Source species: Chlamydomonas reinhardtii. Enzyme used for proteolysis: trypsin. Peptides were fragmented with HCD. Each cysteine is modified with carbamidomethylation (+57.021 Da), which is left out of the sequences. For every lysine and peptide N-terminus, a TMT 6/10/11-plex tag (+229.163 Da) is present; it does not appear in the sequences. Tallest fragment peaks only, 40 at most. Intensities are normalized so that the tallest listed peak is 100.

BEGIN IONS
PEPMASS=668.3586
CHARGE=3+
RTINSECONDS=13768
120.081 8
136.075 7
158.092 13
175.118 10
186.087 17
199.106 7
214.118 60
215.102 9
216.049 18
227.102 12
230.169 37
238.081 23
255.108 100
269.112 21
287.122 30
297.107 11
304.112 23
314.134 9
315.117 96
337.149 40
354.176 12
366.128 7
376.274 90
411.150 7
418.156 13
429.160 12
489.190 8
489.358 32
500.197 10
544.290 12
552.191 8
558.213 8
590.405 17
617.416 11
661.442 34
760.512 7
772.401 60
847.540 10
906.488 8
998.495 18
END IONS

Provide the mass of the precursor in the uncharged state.
2002.054 Da, from (m/z − 1.00728) × 3.

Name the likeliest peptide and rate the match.
#1 ANELDPEVCEQLK: 99%

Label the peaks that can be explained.
y1 376.274, y2 489.358, y3 617.416, y5 906.488, b3 544.290, b5 772.401, b7 998.495, cleaved tag 230.169

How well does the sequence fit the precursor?
Against the calculated m/z of 668.3555, the error is +4.6 ppm.

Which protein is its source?
Calcium-transporting ATPase (CHLRE_09g388850v5, A0A2K3DDM4), residues 411 to 423.

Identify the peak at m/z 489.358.
m/z 489.358 represents y2, namely the last 2 residues (LK), charge 1+.

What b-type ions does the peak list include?
b3, b5 and b7.